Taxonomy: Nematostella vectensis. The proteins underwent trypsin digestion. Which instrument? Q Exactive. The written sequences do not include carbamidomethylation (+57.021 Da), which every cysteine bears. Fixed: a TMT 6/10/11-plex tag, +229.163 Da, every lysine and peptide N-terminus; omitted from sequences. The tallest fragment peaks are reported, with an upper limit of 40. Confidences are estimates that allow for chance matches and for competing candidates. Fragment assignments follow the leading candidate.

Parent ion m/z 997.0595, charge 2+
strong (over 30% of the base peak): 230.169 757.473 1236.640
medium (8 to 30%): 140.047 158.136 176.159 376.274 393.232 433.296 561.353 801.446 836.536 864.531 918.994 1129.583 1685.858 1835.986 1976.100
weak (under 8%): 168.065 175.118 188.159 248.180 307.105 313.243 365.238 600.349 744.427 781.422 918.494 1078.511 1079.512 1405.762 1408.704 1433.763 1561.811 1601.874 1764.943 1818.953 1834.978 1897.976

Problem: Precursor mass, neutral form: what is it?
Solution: The m/z less the proton mass (1.00728), all multiplied by 2, is 1992.104 Da.

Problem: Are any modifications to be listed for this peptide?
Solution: No reportable modification.

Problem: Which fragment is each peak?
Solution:
230.17: intact tag
365.24: a1
376.27: y1
393.23: b1
433.30: y2
561.35: y3
757.47: y5
836.54: a4
864.53: b4
1129.58: y8
1236.64: b7

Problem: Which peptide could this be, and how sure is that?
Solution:
  YGGKPCDPVQGK - 99%